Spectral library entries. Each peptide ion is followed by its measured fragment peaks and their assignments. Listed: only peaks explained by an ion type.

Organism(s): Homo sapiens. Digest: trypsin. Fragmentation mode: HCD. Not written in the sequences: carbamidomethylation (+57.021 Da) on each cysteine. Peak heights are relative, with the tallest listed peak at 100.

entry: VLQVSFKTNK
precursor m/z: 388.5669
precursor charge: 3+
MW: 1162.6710
- [120.082] 16 [immonium F]
- [129.103] 42 [y1-H2O]
- [147.114] 16 [y1]
- [185.166] 73 [a2]
- [213.161] 17 [b2]
- [362.206] 23 [y3]
- [412.238] 13 [y7++]
- [467.265] 61 [y8-H2O++]
- [467.759] 100 [y8-NH3++]
- [476.270] 14 [y8++]
- [490.302] 16 [y4]
- [532.812] 31 [y9++]
- [637.369] 18 [y5]
- [724.402] 77 [y6]
- [823.474] 58 [y7]
Certainty: 99%

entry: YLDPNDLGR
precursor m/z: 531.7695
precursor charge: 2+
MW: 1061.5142
- [136.077] 69 [immonium Y]
- [175.121] 4 [y1]
- [201.125] 2 [int. LD-CO]
- [229.120] 2 [int. LD]
- [232.143] 3 [y2]
- [249.162] 63 [a2]
- [277.157] 15 [b2]
- [327.132] 3 [int. DPN]
- [327.666] 2 [y6-NH3++]
- [336.180] 17 [y6++]
- [345.228] 15 [y3]
- [392.185] 10 [b3]
- [393.695] 2 [y7++]
- [460.255] 4 [y4]
- [557.277] 2 [y5-NH3]
- [574.301] 7 [y5]
- [654.329] 2 [y6-NH3]
- [671.353] 100 [y6]
- [769.353] 2 [y7-NH3]
- [786.380] 37 [y7]
- [899.464] 6 [y8]
Certainty: 99%

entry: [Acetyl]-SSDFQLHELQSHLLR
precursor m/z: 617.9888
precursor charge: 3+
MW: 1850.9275
- [110.073] 23 [immonium H]
- [120.082] 52 [immonium F]
- [130.051] 31 [b1]
- [175.121] 38 [y1]
- [199.073] 25 [b2-H2O]
- [203.068] 23 [int. SD]
- [314.100] 25 [b3-H2O]
- [332.111] 23 [b3]
- [401.290] 29 [y3]
- [507.620] 28 [y12+++]
- [507.955] 37 [y12+++ iso1]
- [566.819] 100 [y9++]
- [574.973] 32 [y14+++]
- [575.308] 42 [y14+++ iso1]
- [623.363] 54 [y10++]
- [625.383] 56 [y5]
- [678.881] 46 [y11-NH3++]
- [687.398] 23 [y11++]
- [753.444] 41 [y6]
- [760.926] 59 [y12++]
- [818.442] 41 [y13++]
- [818.940] 46 [y13++ iso1]
- [861.957] 53 [y14++]
- [866.531] 44 [y7]
- [995.573] 60 [y8]
- [1132.631] 28 [y9]
Certainty: 99%